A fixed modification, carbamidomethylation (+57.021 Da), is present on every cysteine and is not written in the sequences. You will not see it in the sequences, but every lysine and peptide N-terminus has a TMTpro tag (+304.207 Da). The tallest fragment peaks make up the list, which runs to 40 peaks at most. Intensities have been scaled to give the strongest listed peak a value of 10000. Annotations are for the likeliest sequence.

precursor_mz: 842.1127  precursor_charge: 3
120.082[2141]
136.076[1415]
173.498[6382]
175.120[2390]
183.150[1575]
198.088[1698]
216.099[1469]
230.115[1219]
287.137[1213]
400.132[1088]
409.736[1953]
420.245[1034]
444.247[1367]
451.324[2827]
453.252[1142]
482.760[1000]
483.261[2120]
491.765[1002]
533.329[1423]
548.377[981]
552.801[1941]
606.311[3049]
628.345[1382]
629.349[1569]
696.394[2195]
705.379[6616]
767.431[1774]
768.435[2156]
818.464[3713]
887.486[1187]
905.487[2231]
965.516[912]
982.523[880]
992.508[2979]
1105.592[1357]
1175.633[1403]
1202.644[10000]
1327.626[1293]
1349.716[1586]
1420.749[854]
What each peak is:
y(1)	175.120
y(9)	992.508
y(10)	1105.592
y(11)	1202.644
y(12)	1349.716
y(13)	1420.749
b(3)	606.311
b(4)	705.379
b(5)	818.464
b(9)	1175.633
b(6)-H2O	887.486
int. SQ-H2O	198.088
int. SQ	216.099
int. SQA	287.137
immonium F	120.082
Candidate: EGDVLSQAAFPLSTSENVLSR (0.99)
Modifications: only the fixed ones | Calculated mass: 2523.3141 Da | Matched intensity: 49% | Bond coverage: 9 of 20 | Source protein: Golgb1 protein (Golgb1, B2RWW2) | Position in protein: 2761-2781 | Neutral mass: 2523.316 Da

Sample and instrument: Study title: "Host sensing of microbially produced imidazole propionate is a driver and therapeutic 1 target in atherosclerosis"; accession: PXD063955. In terms of species, the sample is from Mus musculus. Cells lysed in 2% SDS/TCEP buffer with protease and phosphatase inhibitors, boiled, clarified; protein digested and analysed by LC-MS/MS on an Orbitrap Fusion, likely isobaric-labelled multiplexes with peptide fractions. The proteins underwent trypsin digestion. How were the spectra acquired? On Orbitrap Fusion, using HCD.